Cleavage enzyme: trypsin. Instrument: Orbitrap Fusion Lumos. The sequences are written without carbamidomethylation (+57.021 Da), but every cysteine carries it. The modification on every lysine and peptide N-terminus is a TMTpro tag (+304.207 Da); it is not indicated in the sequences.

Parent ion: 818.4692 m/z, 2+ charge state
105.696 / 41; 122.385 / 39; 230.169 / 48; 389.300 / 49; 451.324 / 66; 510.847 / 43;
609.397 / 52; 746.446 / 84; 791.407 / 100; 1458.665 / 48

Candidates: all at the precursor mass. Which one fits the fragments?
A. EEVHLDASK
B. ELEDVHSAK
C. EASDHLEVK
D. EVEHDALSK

B
Match counts for b and y ions: 2 for A, 4 for B, 1 for C and 1 for D.

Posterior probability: 98%
Annotation: 791.407 b4 | 746.446 y4 | 451.324 y1 | 609.397 y3